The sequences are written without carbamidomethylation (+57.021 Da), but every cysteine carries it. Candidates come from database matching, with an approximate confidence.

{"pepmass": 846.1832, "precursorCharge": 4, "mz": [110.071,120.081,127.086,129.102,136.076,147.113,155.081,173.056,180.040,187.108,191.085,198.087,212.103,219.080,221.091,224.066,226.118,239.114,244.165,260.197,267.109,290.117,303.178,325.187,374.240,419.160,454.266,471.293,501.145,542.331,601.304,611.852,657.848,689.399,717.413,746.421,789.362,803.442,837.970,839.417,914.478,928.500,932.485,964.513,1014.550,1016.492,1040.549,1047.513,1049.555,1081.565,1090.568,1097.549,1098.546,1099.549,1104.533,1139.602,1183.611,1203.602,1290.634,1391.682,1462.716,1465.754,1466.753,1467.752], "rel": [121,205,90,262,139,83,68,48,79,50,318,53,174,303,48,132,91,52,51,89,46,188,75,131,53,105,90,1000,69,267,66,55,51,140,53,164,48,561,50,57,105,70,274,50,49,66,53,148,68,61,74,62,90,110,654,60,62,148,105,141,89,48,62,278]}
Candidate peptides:
  M(+15.99)AAEVFHTLKGILSGKGYATSVGDEGGFAPNLK - very high, 99%
PTMs: oxidation on M1; Formula: C151H237N39O47S; Precursor mass error: -1.1 ppm; Explained intensity: 78%; Backbone bonds with an ion: 21 of 32; Residues whose order the peaks leave open: M1-A2, V5-L9, K10-G11, L13-Y18
Peak labels: y(4) = 471.29, y(11) = 1104.53, y(8) = 803.44, a(2) = 191.09, b(2) = 219.08, y(9) = 932.49, y(5) = 542.33, y(1)-H2O = 129.10, imm F = 120.08, b(3) = 290.12, int. PN = 212.10, y(7) = 746.42, y(12) = 1203.60, y(10) = 1047.51, y(14) = 1391.68, y(6) = 689.40, imm Y = 136.08, int. PNL = 325.19, imm H = 110.07, y(9)-H2O = 914.48, y(13) = 1290.63, b(4) = 419.16, b(3)-CH4SO = 226.12, y(4)-NH3 = 454.27, y(2) = 260.20, y(15) = 1462.72, y(1) = 147.11, b(2)-CH4SO = 155.08, b(11)++ = 601.30, b(9) = 1016.49, b(22)++ = 1139.60, b(8)-CH4SO = 839.42, y(3) = 374.24, int. HT = 239.11, b(12)++ = 657.85, int. SV = 187.11, int. GY = 221.09, int. GD = 173.06

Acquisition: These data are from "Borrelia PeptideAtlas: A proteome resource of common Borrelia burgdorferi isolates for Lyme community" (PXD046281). The sample under study is from Borreliella burgdorferi.